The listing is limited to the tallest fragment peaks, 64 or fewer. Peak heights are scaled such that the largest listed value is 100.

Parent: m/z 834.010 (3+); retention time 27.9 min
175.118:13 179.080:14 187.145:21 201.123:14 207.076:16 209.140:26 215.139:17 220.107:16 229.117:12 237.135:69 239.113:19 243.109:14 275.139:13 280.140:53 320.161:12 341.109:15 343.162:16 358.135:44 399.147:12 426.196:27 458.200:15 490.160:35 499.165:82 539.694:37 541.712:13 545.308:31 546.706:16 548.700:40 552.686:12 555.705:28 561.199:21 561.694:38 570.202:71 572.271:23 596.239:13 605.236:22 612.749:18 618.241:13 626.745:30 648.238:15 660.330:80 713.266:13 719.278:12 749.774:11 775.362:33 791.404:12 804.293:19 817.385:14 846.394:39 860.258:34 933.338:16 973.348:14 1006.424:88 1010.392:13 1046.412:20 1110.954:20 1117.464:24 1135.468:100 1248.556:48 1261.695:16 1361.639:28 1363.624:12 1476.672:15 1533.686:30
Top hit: (+43.01)-VHTEC(+57.02)C(+57.02)HGDLLEC(+57.02)ADDRADLA (0.90)
Chemical formula: C98H154N32O39S3 | Source protein: Albumin (ALB, P02768) | Measured neutral mass: 2499.008 Da | Residues whose order the peaks leave open: V1-H2, T3-H7, R17-A21
Annotation: 201.123 internal-DL-CO, 229.117 internal-DL, 239.113 internal-HT, 280.140 b2, 458.200 internal-ADDR, 545.308 y5, 561.199 b9-H2O++, 570.202 b9++, 626.745 b10++, 660.330 y6, 775.362 y7, 846.394 y8, 1006.424 y9, 1110.954 y19++, 1117.464 y10-H2O, 1135.468 y10, 1248.556 y11, 1361.639 y12, 1476.672 y13, 1533.686 y14

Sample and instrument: The sample was sourced from Homo sapiens. Sample details: material: lung tissue; clinical group: lung squamous cell carcinoma tumor; method: label-free LC-MS/MS, Q Exactive, basic reversed-phase fractionation; fraction: bRPLC fraction 12. MS/MS fragmentation: HCD.